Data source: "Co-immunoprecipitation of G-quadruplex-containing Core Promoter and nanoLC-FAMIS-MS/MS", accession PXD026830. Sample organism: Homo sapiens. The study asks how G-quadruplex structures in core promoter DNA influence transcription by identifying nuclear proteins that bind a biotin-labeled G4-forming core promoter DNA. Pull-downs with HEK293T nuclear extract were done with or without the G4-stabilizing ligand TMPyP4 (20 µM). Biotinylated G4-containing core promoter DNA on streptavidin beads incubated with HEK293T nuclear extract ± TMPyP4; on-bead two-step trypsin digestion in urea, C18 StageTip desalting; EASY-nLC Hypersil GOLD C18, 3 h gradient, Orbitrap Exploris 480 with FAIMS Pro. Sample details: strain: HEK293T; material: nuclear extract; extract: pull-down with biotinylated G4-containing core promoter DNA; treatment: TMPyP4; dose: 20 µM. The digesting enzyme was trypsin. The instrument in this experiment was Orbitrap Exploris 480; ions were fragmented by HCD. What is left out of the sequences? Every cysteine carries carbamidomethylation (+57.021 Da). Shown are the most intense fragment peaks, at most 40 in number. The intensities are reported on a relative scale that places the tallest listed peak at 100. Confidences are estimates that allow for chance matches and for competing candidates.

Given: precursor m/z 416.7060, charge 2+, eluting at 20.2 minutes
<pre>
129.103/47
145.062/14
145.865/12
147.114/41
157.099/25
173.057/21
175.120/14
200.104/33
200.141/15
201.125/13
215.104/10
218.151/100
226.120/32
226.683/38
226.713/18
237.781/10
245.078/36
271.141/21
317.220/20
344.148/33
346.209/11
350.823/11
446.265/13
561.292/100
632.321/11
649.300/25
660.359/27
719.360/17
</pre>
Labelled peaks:
147.114 → y1
218.151 → y2
317.220 → y3
446.265 → y4
561.292 → y5
660.359 → y6
173.057 → b2
129.103 → y1-H2O
200.141 → y2-H2O
201.125 → y2-NH3
145.062 → a2
157.099 → internal-GV
215.104 → internal-VD
245.078 → internal-DE
344.148 → internal-VDE
Interpretation: DGVDEVAK
Confidence: 99%
Not ruled out: -
Modified residues: none
Share of listed intensity explained: 67%
Organism: Homo sapiens
Precursor neutral mass: 831.397 Da
Specificity: one end was not made by the enzyme
Order not shown by the fragments: D1-G2